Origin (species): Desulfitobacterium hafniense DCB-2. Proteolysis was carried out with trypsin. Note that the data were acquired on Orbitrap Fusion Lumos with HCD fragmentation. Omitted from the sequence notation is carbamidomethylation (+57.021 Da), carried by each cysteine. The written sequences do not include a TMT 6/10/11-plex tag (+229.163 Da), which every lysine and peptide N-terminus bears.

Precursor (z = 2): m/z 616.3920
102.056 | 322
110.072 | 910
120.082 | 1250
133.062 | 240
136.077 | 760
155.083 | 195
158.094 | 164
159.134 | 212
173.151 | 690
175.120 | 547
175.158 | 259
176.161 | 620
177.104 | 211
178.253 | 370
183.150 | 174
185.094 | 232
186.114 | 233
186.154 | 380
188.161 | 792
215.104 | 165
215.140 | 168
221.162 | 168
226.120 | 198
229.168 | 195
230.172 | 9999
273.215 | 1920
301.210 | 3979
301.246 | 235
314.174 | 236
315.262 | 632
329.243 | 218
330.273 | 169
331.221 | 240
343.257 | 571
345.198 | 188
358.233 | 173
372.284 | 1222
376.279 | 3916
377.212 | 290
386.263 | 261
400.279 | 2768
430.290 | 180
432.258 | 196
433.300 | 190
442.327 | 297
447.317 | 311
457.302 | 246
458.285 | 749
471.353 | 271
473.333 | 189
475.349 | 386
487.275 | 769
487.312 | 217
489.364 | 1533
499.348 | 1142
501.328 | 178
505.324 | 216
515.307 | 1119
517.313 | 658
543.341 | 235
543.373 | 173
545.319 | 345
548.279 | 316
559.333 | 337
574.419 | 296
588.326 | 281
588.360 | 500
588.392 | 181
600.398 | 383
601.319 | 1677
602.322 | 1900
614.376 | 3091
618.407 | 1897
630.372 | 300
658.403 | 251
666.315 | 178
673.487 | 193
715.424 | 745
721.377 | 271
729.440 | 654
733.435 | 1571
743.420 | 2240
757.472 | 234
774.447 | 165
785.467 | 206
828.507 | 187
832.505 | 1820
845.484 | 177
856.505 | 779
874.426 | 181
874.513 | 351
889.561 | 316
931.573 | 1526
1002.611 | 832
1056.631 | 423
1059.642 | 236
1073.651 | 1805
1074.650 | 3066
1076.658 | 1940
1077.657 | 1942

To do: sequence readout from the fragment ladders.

The precursor, m/z 616.3920 with charge state 2+, has neutral mass 1230.769 Da.

y series, read from the C-terminus, starting from water plus a proton (19.018):
y1 376.279: +357.261 = K(+229.16)
y2 489.364: +113.085 = L/I
y3 618.407: +129.043 = E
y4 733.435: +115.028 = D
y5 832.505: +99.070 = V
y6 931.573: +99.068 = V
Interval from the last y ion to the full peptide (MH+): 300.20 = A with the terminal +229.16

b ions, from the N-terminus, starting at a proton (1.007):
b1 301.210: +300.203 = A with the terminal +229.16
b2 400.279: +99.069 = V
b3 499.348: +99.069 = V
b4 614.376: +115.028 = D
b5 743.420: +129.044 = E
b6 856.505: +113.085 = L/I
Delta (MH+ - H2O - last b): 357.26 = K(+229.16)

Match: AVVDELK, calculated mass 1230.759 Da. Note that the steps do not separate L from I.

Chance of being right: 99%
Annotated peaks: 230.172 is cleaved tag, 301.210 is b1, 376.279 is y1, 614.376 is b4, 400.279 is b2, 743.420 is b5, 273.215 is a1, 618.407 is y3, 832.505 is y5, 733.435 is y4, 489.364 is y2, 931.573 is y6, 372.284 is a2, 499.348 is b3, 856.505 is b6, 715.424 is y4-18, 600.398 is y3-18, 102.056 is imm(E), 471.353 is a3, 314.174 is VVD internal, 828.507 is a6
Probable co-eluting peptide: IDTVVVK, charge 2, m/z 616.41; its peaks: 458.285 is b2, 475.349 is y2, 559.333 is b3, 574.419 is y3, 658.403 is b4, 673.487 is y4, 757.472 is b5, 889.561 is y6